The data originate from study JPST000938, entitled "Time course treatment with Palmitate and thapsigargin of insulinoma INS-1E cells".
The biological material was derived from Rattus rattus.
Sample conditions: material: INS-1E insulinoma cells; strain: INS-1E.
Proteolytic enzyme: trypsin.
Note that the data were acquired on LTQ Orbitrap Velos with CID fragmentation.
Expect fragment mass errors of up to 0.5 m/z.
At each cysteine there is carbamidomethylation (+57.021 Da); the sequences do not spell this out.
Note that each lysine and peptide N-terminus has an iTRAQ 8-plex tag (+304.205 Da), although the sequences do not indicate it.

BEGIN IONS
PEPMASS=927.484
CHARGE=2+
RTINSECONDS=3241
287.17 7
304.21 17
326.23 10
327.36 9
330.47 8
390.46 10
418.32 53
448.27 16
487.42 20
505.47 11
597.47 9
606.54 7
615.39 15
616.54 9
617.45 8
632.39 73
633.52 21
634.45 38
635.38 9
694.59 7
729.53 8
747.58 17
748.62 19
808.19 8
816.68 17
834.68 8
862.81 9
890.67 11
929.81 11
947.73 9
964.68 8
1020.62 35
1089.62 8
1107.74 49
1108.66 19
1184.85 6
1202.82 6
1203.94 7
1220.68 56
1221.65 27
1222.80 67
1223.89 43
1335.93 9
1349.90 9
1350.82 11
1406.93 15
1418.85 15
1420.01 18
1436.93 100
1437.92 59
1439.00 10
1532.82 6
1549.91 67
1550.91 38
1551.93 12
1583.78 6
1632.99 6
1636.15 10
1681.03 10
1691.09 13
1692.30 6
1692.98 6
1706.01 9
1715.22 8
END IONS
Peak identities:
ion	m/z
y2-NH3	287.17
y2	304.21
a1	390.46
b1	418.32
y4	448.27
b2-H2O	487.42
b2	505.47
a3	606.54
y6-NH3	615.39
y6	632.39
y6 13C	633.52
b3	634.45
b3 13C	635.38
b4 or y7	747.58
b5-H2O	816.68
b5	834.68
b6-H2O	929.81
b6	947.73
y9	1020.62
y10 or b7	1107.74
y11-H2O	1202.82
y11	1220.68
y11 13C	1221.65
b8	1222.80
b8 13C	1223.89
b9	1335.93
y12	1349.90
b10	1406.93
y13-H2O	1418.85
y13	1436.93
y13 13C	1437.92
b12-H2O	1532.82
Proposed peptide: ISELSLCDLAGSER - 99%
Modified residues: only the fixed ones; Elemental formula: C70[13C]7H132N21[15N]O28S; Monoisotopic mass: 1852.9507 Da; Share of listed intensity explained: 68%